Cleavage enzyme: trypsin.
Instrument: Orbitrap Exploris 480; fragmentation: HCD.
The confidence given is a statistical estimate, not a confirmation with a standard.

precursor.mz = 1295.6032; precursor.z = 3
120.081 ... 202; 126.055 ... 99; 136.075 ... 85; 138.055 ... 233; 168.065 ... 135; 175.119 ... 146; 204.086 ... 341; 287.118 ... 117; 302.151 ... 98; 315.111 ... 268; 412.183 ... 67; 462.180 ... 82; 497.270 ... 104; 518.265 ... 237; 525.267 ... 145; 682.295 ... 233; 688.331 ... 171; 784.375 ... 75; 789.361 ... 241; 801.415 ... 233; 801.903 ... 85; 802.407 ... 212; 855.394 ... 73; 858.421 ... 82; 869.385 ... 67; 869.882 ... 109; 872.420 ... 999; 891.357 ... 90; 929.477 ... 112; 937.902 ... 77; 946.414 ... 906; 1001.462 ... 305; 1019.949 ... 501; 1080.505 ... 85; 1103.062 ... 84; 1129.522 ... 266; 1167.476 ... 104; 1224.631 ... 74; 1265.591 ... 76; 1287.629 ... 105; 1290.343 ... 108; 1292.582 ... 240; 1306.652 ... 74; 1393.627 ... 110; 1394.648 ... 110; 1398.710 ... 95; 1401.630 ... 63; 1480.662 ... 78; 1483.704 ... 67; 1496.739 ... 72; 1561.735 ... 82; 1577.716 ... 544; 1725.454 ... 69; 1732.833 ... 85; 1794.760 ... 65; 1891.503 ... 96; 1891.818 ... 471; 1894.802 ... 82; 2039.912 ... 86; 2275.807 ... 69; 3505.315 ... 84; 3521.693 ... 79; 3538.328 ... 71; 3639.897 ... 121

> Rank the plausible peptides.
  GPQEIYIQQGNGIFGMIFPGC[Carbamidomethyl]PSTYQEPQESQQR	very strong

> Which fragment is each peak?
imm F at 120.081, imm Y at 136.075, y1 at 175.119, internal-GMI at 302.151, internal-PGC[Carbamidomethyl] at 315.111, b4 at 412.183, internal-FPGC[Carbamidomethyl] at 462.180, a5 at 497.270, y4 at 518.265, b5 at 525.267, b6 at 688.331, b7-NH3 at 784.375, y13²⁺ at 789.361, b7 at 801.415, y7-NH3 at 855.394, y14²⁺ at 869.385, y14²⁺ isotope at 869.882, y7 at 872.420, b8 at 929.477, y16-NH3²⁺ at 937.902, y16²⁺ at 946.414, y8 at 1001.462, y17²⁺ at 1019.949, y9 at 1129.522, y10 at 1292.582, y11 at 1393.627, b13 at 1398.710, y12 at 1480.662, y13 at 1577.716, y15 at 1794.760, y16 at 1891.818

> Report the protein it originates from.
Glycinin G2 (GY2, P04405, Glycine max), residues 84 to 117.

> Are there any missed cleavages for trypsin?
None present.

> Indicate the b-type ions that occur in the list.
b4, b5, b6, b7, b8 and b13.

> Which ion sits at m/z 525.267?
For m/z 525.267, the assignment is b5: the first 5 residues (GPQEI), charge 1+.